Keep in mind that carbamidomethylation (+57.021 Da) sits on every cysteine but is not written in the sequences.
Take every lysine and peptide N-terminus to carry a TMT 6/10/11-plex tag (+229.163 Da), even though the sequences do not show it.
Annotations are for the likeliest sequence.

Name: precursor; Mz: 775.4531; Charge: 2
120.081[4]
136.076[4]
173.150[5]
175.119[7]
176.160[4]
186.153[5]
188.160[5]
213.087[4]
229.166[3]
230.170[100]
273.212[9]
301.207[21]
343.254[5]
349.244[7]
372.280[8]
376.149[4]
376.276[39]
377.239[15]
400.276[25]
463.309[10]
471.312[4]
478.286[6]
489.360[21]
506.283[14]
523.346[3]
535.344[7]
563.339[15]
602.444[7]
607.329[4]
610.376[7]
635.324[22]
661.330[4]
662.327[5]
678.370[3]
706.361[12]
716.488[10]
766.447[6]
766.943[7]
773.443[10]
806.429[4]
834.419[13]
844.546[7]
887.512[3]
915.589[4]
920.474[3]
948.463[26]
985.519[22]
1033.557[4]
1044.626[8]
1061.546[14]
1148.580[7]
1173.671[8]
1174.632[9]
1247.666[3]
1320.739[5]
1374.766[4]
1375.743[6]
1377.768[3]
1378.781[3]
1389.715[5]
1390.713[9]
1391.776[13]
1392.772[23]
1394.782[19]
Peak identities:
- 376.28: y(1)+
- 489.36: y(2)+
- 602.44: y(3)+
- 716.49: y(4)+
- 844.55: y(5)+
- 915.59: y(6)+
- 1044.63: y(7)+
- 1173.67: y(8)+
- 377.24: b(1)+
- 506.28: b(2)+
- 635.32: b(3)+
- 706.36: b(4)+
- 834.42: b(5)+
- 948.46: b(6)+
- 1061.55: b(7)+
- 1174.63: b(8)+
- 349.24: a(1)+
- 478.29: a(2)+
- 607.33: a(3)+
- 678.37: a(4)+
- 806.43: a(5)+
- 920.47: a(6)+
- 1033.56: a(7)+
- 766.45: p-H2O++
- 766.94: p-NH3++
- 120.08: F immonium
- 230.17: cleaved tag
Leading candidate: FEEAQNILK (confident, 99%)
Monoisotopic mass: 1548.8917 Da | Mass error: -0.1 ppm | Matched intensity: 56% | Backbone bonds with an ion: 8 of 8 | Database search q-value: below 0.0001 | Source protein: E3 SUMO-protein ligase RanBP2 (Ranbp2, A0A8I5YC36) | Residues: 1292-1300 | Observed mass: 1548.892 Da | Order taken from the database: none

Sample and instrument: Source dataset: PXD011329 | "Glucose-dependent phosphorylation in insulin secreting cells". The sample comes from Rattus norvegicus. The study asks how glucose stimulation changes protein phosphorylation and kinase activity over time in insulin-secreting rat beta-cells. INS-1E cells were exposed to high glucose (16.7 mM) or kept at low glucose (2.5 mM) for 5, 30 and 60 min. Samples were TMT10plex-multiplexed, so each run holds several conditions, and both phospho-enriched and non-enriched fractions were analysed. Experimental condition: strain: INS-1E; material: cell lysate; medium: Krebs-Ringer bicarbonate HEPES buffer; multiplexed conditions: high glucose 16.7 mM and low glucose 2.5 mM at 5, 30 and 60 min. The protease here was trypsin. Tandem mass spectra were obtained on LTQ Orbitrap Elite.